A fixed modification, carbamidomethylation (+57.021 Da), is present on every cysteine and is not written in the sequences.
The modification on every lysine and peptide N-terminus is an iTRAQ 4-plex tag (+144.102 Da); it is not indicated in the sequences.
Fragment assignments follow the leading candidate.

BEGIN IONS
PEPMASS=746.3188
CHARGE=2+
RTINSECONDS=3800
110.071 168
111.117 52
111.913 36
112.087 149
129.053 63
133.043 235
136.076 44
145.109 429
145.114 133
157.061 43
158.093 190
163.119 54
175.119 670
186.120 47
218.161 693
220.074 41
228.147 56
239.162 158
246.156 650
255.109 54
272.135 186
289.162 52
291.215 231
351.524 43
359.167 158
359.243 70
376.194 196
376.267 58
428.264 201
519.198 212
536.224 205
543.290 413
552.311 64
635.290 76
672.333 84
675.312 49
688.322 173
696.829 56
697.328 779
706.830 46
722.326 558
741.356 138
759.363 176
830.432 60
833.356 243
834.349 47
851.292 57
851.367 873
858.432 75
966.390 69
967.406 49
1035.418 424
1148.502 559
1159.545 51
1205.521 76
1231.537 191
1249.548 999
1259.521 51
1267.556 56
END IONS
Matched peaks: 175.119: y_1 +R, 289.162: y_2 +N, 376.194: y_3 +S, 536.224: y_4 +C, 635.290: y_5 +V, 722.326: y_6 +S, 851.367: y_7 +E, 966.390: y_8 +D, 246.156: b_1 +T, 359.243: b_2 +L, 158.093: y_1-NH3, 272.135: y_2-NH3, 359.167: y_3-NH3, 519.198: y_4-NH3, 833.356: y_7-H2O, 834.349: y_7-NH3, 1035.418: y_9-H3PO4, 1148.502: y_10-H3PO4, 428.264: b_3-H3PO4, 543.290: b_4-H3PO4, 672.333: b_5-H3PO4, 759.363: b_6-H3PO4, 858.432: b_7-H3PO4, 218.161: a_1, 697.328: precursor-H3PO4^2+, 112.087: imm(R-NH3), 133.043: imm(C(cam)), 145.109: tag ion
Top candidate: TLS(ph)DESVCSNR (very strong)
Calculated mass: 1490.6194 Da
Precursor mass error: +2.4 ppm
Intensity explained: 72%
Bonds covered: 10 of 10
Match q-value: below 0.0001
Species: Mus musculus
Residues whose order the peaks leave open: none

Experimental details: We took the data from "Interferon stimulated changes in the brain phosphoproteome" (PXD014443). The sample was taken from Mus musculus. Recorded for this sample: material: primary astrocytes; extract: singly phosphorylated peptides; fraction: 2. Digested with trypsin. Instrument | Q Exactive.